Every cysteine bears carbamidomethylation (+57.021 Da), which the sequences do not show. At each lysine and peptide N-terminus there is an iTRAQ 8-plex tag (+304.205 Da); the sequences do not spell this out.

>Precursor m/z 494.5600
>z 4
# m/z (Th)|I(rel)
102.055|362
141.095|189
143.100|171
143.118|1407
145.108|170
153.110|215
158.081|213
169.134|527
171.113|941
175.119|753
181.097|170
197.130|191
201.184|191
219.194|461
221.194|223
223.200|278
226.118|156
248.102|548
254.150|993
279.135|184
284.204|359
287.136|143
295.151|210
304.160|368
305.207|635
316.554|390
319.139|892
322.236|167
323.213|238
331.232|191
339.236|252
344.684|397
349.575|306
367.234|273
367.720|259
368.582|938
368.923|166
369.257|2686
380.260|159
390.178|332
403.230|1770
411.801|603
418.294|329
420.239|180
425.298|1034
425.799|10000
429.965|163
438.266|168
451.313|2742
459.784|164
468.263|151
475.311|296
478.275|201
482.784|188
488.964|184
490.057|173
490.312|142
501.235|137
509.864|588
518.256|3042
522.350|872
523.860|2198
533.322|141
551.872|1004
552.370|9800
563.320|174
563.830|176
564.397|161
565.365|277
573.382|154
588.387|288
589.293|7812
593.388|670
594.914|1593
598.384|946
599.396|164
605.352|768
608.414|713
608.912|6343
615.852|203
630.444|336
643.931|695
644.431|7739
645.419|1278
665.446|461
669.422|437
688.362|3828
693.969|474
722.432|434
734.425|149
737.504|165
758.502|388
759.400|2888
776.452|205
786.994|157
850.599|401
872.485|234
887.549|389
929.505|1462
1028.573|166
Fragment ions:
mz,ion
175.119,y1 +R
304.160,y2 +E
403.230,y3 +V
518.256,y4 +D
589.293,y5 +A
295.151,y5^2+
688.362,y6 +V
344.684,y6^2+
759.400,y7 +A
872.485,y8 +L
929.505,y9 +G
1028.573,y10 +V
563.320,y11^2+ +P
737.504,b1 +K
369.257,b1^2+
850.599,b2 +I
425.799,b2^2+
523.860,b4^2+ +PV
552.370,b5^2+ +G
608.912,b6^2+ +L
644.431,b7^2+ +A
693.969,b8^2+ +V
786.994,b10^2+ +AD
287.136,y2-NH3
501.235,y4-NH3
490.057,p-H2O^4+
490.312,p-NH3^4+
143.118,internal GL-CO
169.134,internal PV-CO
171.113,internal GL
197.130,internal PV
254.150,internal PVG
367.234,internal IPVG
102.055,E immonium
Leading candidate: KIPVGLAVADVER, near certain
Theoretical neutral mass: 1974.2087 Da
Bond coverage: 12 of 12
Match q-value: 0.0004
Protein match: Glycoside hydrolase (PTTT1_LOCUS52159, A0A8J9SH15)
Measured neutral mass: 1974.211 Da
Order taken from the database: none

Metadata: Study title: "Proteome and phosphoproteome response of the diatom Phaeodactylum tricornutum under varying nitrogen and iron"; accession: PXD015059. Derived from Phaeodactylum tricornutum. Experimental condition: material: cells. The digestion used trypsin. Data were collected on LTQ Orbitrap Velos.